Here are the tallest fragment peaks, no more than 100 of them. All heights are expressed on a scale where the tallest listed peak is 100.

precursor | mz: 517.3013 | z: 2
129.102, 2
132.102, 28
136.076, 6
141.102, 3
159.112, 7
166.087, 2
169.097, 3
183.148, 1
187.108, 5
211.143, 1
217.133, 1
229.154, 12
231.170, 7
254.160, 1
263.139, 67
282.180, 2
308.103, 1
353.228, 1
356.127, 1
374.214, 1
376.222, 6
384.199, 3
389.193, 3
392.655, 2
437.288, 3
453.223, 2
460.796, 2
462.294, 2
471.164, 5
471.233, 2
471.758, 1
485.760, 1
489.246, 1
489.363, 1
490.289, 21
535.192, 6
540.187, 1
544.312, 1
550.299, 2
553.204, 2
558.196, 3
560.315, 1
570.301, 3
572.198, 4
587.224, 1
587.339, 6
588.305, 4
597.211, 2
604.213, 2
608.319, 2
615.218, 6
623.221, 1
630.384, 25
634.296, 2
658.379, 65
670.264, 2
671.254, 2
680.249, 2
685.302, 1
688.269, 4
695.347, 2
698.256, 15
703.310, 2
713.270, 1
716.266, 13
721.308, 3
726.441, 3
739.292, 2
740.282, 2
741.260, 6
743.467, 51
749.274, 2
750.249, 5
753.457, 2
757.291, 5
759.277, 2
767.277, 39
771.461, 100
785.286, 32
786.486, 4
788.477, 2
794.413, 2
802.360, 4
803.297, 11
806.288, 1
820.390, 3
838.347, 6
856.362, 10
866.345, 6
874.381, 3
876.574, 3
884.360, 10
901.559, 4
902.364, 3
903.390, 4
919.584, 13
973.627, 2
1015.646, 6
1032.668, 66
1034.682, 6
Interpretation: RPVHPALPF - confident
Modified residues: none
Molecular formula: C50H76N14O10
Calculated mass: 1032.5869 Da
Precursor error: +1.1 ppm
Bonds covered: 7 of 8
From protein: B-cell linker protein (BLNK, Q8WV28)
Position in protein: 106-114
Protein's organism: Homo sapiens
Residues the ladder does not order: R1-P2
Explained peaks:
166.087,y1
254.160,b2
263.139,y2
282.180,internal PAL
353.228,b3
376.222,y3
462.294,a4
490.289,b4
544.312,y5
587.339,b5
630.384,a6
658.379,b6
743.467,a7
753.457,b7-H2O
771.461,b7

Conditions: Source species: Homo sapiens. Sample details: strain: C1R.B*07:02; material: B-lymphoblastoid cells; genotype: transfected with HLA-B*07:02; treatment: uninfected; extract: HLA class I peptides immunopurified with W6/32 antibody; fraction: pool 2. The peptides were analyzed without enzymatic digestion. The experiment used Q Exactive as its mass spectrometer.